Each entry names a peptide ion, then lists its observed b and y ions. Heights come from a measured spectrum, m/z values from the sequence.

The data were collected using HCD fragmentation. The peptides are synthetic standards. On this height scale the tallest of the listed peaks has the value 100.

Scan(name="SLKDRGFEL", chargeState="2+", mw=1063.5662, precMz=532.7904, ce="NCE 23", peaks=[(132.102, 7, "y(1)"), (201.123, 22, "b(2)"), (261.145, 6, "y(2)"), (329.218, 2, "b(3)"), (402.722, 5, "b(7)++"), (432.732, 75, "y(7)++"), (444.245, 11, "b(4)"), (467.243, 100, "b(8)++"), (489.274, 13, "y(8)++"), (600.346, 4, "b(5)"), (621.336, 14, "y(5)"), (657.368, 2, "b(6)"), (736.362, 33, "y(6)"), (804.436, 19, "b(7)"), (864.457, 58, "y(7)"), (933.479, 12, "b(8)")])

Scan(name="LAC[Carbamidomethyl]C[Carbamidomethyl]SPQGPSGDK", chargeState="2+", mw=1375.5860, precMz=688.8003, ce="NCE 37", peaks=[(147.113, 6, "y(1)"), (185.128, 17, "b(2)"), (262.140, 6, "y(2)"), (319.161, 12, "y(3)"), (345.159, 21, "b(3)"), (393.193, 6, "y(8)++"), (406.193, 6, "y(4)"), (436.709, 1, "y(9)++"), (503.246, 37, "y(5)"), (560.267, 89, "y(6)"), (592.222, 1, "b(5)"), (596.740, 2, "y(11)++"), (688.326, 9, "y(7)"), (785.379, 100, "y(8)"), (872.411, 49, "y(9)"), (1032.442, 29, "y(10)"), (1192.472, 13, "y(11)"), (1263.509, 6, "y(12)")])

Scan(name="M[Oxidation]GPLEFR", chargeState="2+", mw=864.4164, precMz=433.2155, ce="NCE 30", peaks=[(175.119, 19, "y(1)"), (205.064, 29, "b(2)"), (302.117, 5, "b(3)"), (322.187, 75, "y(2)"), (331.187, 71, "y(5)++"), (359.698, 5, "y(6)++"), (451.230, 63, "y(3)"), (564.314, 51, "y(4)"), (661.367, 100, "y(5)"), (718.388, 73, "y(6)")])

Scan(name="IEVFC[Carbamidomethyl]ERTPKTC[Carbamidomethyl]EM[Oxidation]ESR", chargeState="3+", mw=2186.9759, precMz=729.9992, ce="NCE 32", peaks=[(175.119, 6, "y(1)"), (243.134, 100, "b(2)"), (262.151, 25, "y(2)"), (342.202, 14, "b(3)"), (391.194, 2, "y(3)"), (414.155, 1, "y(6)++"), (489.271, 1, "b(4)"), (538.229, 4, "y(4)"), (577.252, 5, "y(9)++"), (627.776, 1, "y(10)++"), (630.824, 2, "b(10)++"), (649.301, 21, "b(5)"), (667.272, 4, "y(5)"), (681.348, 3, "b(11)++"), (705.827, 8, "y(11)++"), (761.363, 2, "b(12)++"), (770.348, 6, "y(12)++"), (827.302, 4, "y(6)"), (850.363, 25, "y(13)++"), (923.898, 49, "y(14)++"), (928.350, 9, "y(7)"), (934.445, 3, "b(7)"), (963.923, 2, "b(15)++"), (973.432, 61, "y(15)++"), (1035.493, 4, "b(8)"), (1037.953, 31, "y(16)++"), (1153.498, 3, "y(9)"), (1254.545, 1, "y(10)"), (1260.641, 2, "b(10)")])

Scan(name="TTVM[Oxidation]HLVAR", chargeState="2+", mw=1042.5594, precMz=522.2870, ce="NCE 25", peaks=[(175.119, 26, "y(1)"), (203.103, 31, "b(2)"), (246.156, 21, "y(2)"), (298.187, 5, "y(5)++"), (302.171, 9, "b(3)"), (345.224, 27, "y(3)"), (371.705, 28, "y(6)++"), (421.239, 100, "y(7)++"), (435.231, 1, "b(8)++"), (449.206, 12, "b(4)"), (458.309, 25, "y(4)"), (471.763, 39, "y(8)++"), (586.265, 8, "b(5)"), (595.367, 55, "y(5)"), (699.349, 14, "b(6)"), (742.403, 47, "y(6)"), (798.418, 12, "b(7)"), (841.471, 32, "y(7)"), (869.455, 18, "b(8)"), (942.519, 1, "y(8)")])